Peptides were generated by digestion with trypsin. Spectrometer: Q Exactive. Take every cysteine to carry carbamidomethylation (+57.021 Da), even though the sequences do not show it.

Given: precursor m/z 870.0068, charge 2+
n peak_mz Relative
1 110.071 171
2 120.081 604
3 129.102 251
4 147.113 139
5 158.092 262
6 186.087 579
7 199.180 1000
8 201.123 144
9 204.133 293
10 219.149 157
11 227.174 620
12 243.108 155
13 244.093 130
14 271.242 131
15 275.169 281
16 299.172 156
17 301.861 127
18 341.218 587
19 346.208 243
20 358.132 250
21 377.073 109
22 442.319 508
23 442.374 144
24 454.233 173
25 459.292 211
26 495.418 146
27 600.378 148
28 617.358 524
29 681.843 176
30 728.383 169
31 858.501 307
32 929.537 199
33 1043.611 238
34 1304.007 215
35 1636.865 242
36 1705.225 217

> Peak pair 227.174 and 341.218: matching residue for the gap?
Spacing 114.044 -> asparagine (N), residue mass 114.043.

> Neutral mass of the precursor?
Multiplying (m/z − 1.00728) by 2 gives a neutral mass of 1737.999 Da.

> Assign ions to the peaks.
147.113 is y1, 204.133 is y2, 275.169 is y3, 346.208 is y4, 459.292 is y5, 617.358 is y7, 858.501 is y9, 929.537 is y10, 227.174 is b2, 341.218 is b3, 129.102 is y1-H2O, 728.383 is y8-NH3, 199.180 is a2, 158.092 is internal NA-CO, 186.087 is internal NA, 243.108 is internal NAG, 244.093 is internal AGD, 299.172 is internal LNA, 358.132 is internal NAGD

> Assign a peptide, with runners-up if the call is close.
#1 LLNAGDILALQGTLAAGK (0.99)